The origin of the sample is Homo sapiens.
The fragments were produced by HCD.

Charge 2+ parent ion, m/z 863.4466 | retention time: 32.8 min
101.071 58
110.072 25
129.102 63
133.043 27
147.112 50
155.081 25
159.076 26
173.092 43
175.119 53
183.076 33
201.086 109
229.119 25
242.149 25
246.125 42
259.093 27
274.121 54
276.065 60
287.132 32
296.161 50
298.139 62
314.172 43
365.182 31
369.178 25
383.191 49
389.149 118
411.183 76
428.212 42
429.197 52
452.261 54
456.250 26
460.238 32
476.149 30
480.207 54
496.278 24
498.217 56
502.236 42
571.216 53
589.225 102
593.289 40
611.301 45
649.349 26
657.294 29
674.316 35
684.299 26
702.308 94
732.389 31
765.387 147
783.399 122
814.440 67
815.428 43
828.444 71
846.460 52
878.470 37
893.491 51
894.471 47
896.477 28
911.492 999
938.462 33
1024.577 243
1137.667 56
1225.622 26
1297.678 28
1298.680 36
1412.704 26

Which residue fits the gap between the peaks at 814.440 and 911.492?
A difference of 97.052 is observed; it matches proline (P), residue mass 97.053.

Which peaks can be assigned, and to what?
y1 +K 147.112; y4 +PTD 460.238; y7 +PTR 814.440; y8 +P 911.492; y8^2 456.250; y9 +L 1024.577; y10 +I 1137.667; y11^2 +C(+57.02) 649.349; y12 +D 1412.704; b2 +EA 201.086; b3 +L 314.172; b4 +D 429.197; b5 +C(+57.02) 589.225; b6 +I 702.308; y1-H2O 129.102; y8-NH3 894.471; b2-H2O 183.076; b3-H2O 296.161; b4-H2O 411.183; b5-H2O 571.216; b6-H2O 684.299; a2 173.092; a6 674.316; int(LD) 229.119; int(C(+57.02)I-CO) 246.125; int(C(+57.02)I) 274.121; int(DC(+57.02)) 276.065; int(LDC(+57.02)) 389.149; int(PPTR) 452.261; int(LDC(+57.02)I) 502.236; Imm-C(cam) 133.043

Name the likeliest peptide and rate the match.
EALDC(+57.02)ILPPTRPTDK
Certainty: high, 99%

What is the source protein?
Elongation factor 1-alpha 1 (EEF1A1, P68104), residues 230 to 244; number of other genes with the same peptide: 1.

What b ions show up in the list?
b2, b3, b4, b5 and b6.

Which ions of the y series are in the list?
y1, y4, y7, y8, y9, y10, y11 and y12.

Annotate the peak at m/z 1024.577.
m/z 1024.577 represents y9, namely the last 9 residues (LPPTRPTDK), charge 1+.